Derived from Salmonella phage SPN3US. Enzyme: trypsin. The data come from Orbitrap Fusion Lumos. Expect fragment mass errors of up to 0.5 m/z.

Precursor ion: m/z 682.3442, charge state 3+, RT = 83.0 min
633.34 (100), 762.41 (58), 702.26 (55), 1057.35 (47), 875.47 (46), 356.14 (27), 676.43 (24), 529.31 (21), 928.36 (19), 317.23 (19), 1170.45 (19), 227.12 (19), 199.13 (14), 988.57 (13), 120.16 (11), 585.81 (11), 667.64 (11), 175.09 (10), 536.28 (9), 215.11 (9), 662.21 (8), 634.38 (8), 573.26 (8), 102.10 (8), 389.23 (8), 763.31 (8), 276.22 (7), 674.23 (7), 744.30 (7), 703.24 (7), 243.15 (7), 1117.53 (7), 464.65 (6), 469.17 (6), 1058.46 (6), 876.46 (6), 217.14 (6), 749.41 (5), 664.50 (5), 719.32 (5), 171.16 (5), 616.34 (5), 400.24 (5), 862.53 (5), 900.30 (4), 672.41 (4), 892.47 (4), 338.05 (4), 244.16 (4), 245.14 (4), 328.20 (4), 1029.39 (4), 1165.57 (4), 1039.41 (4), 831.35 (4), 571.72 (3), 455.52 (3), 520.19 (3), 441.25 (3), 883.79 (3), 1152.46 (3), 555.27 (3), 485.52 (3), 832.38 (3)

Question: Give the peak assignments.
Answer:
a1 102.10
immonium F 120.16
y1 175.09
b3-H2O²⁺ 199.13
y2 276.22
y5²⁺ 317.23
y3 389.23
b7²⁺ 400.24
b8²⁺ 464.65
b9-H2O²⁺ 520.19
b9²⁺ 529.31
y4 536.28
b5-H2O 555.27
b5 573.26
b10²⁺ 585.81
y5-NH3 616.34
y5 633.34
y5 M+1 634.38
y11²⁺ 672.41
a6 674.23
precursor-H2O³⁺ 676.43
b6 702.26
b6 M+1 703.24
y6-H2O 744.30
y6 762.41
y6 M+1 763.31
y7 875.47
b8 928.36
y8 988.57
b9-H2O 1039.41
b9 1057.35
b9 M+1 1058.46
y9 1117.53
b10-H2O 1152.46
b10 1170.45

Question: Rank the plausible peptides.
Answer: {"ERESAEPEELIEPFLTR": 0.99}

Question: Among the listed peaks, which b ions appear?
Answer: b5, b6, b7, b8, b9 and b10.

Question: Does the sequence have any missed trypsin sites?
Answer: Missed sites: 1, after R2.